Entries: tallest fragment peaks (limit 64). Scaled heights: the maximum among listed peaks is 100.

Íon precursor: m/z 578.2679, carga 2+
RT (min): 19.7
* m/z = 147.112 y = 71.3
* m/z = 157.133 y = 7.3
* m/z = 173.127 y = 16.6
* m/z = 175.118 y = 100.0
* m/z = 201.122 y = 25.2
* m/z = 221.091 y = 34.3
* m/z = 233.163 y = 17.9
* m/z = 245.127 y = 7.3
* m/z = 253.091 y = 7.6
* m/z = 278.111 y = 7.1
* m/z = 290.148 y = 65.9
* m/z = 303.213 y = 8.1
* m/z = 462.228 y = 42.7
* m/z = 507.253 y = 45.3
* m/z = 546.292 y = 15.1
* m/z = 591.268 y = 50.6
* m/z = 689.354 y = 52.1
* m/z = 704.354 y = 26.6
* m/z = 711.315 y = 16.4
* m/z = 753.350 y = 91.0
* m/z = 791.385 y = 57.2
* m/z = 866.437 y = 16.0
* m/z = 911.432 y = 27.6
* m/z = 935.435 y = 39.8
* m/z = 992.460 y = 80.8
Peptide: YGGSSLESAER
Confidence: very high
Mods: none; Chemical formula: C47H74N14O20; Monoisotopic mass: 1154.5204 Da; Mass error: +0.7 ppm; Matched intensity: 52%; Bonds covered: 8 of 10; Observed mass: 1154.521 Da; Order not shown by the fragments: S8-E10
Assignments: 175.12: y1, 462.23: y4, 591.27: y5, 704.35: y6, 791.39: y7, 935.44: y9, 992.46: y10, 221.09: b2, 278.11: b3, 173.13: internal SL-CO, 201.12: internal SL

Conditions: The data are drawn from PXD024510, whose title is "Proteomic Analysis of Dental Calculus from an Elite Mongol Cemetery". Sample conditions: organism: Homo sapiens; material: dental calculus (archaeological); extract: SP3 protein extraction, trypsin digest. Digested with trypsin. MS used: Q Exactive.